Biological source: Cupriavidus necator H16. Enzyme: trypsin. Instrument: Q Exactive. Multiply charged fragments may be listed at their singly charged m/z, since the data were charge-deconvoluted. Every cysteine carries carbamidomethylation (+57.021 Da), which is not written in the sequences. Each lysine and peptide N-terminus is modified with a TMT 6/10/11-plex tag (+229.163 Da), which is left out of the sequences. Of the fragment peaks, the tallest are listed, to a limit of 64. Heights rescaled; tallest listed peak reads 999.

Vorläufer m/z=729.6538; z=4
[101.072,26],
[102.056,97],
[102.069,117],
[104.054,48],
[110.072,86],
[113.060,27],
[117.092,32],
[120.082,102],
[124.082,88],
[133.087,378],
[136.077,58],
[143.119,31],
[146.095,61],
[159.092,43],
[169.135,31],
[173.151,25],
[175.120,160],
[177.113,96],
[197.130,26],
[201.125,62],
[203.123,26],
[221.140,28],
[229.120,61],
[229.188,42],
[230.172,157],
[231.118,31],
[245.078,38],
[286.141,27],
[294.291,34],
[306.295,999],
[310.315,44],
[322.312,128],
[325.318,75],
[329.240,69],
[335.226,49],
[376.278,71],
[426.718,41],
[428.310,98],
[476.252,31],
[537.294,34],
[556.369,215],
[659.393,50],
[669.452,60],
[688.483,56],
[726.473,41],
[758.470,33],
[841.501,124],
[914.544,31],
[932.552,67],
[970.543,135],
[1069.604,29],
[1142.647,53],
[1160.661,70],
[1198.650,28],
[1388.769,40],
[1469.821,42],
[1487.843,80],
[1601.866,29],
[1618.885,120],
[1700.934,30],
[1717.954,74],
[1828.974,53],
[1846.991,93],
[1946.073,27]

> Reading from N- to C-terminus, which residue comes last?
R = arginine.

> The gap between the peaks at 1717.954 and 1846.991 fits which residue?
The gap comes to 129.037. The residue that fits is glutamate (E), residue mass 129.043.

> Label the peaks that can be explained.
101.072 (imm(Q)), 102.056 (imm(E)), 104.054 (imm(M)), 175.120 (y1), 230.172 (cleaved tag), 286.141 (internal LGD), 329.240 (b1), 428.310 (b2), 556.369 (b3), 669.452 (b4), 688.483 (y3), 726.473 (b5), 841.501 (b6), 914.544 (y5-H2O), 932.552 (y5), 970.543 (b7), 1069.604 (b8), 1142.647 (y7-H2O), 1160.661 (y7), 1198.650 (b9), 1388.769 (y9), 1469.821 (y10-H2O), 1487.843 (y10), 1601.866 (y11-NH3), 1618.885 (y11), 1700.934 (y12-NH3), 1717.954 (y12), 1828.974 (y13-H2O), 1846.991 (y13), 1946.073 (y14)

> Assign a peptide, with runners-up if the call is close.
- VVQLGDEVEVMVLDIDEDKRR [99%]

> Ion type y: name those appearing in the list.
y1, y3, y5, y7, y9, y10, y11, y12, y13 and y14.